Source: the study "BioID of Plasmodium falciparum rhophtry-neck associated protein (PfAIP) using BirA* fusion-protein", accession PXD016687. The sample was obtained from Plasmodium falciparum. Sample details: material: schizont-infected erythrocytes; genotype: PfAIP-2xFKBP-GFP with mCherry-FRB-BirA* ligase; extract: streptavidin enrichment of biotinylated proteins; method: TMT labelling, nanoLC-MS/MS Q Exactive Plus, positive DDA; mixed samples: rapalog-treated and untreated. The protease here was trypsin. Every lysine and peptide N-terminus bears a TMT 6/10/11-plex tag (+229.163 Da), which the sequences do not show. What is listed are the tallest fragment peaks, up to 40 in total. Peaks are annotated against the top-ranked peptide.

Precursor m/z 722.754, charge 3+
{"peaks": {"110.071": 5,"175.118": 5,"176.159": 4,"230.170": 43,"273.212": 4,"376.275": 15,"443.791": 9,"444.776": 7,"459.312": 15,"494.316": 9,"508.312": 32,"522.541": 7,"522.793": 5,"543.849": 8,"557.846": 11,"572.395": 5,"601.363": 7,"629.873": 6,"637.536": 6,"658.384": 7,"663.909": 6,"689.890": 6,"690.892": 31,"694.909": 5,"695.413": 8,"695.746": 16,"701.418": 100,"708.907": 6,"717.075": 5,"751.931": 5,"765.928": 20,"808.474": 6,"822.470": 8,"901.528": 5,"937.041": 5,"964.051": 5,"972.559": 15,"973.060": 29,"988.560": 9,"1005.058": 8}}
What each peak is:
701.418  prec-64(3+)
230.170  tag ion
508.312  b5(2+)
765.928  b11(2+)
376.275  y1
459.312  y2-64
557.846  b6(2+)
443.791  b4(2+)
988.560  y8-64
822.470  b12(2+)
658.384  b9(2+)
601.363  b7(2+)
708.907  b10(2+)
629.873  b8(2+)
901.528  y7-64
572.395  y3-64
717.075  prec-17(3+)
Rank 1: GIKEEVSGGTNLM[Oxidation]K [99%]
Modified residues: oxidation on M13 | Chemical formula: C85[13C]12H167N20[15N]3O29S | Matched intensity: 59% | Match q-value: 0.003 | From protein: Pyruvate kinase (PF3D7_0626800, C6KTA4) | Location: 493-506 | Protein's organism: Plasmodium falciparum | Specificity: one end was not made by the enzyme | Order not fixed by the main ion series: G1-E4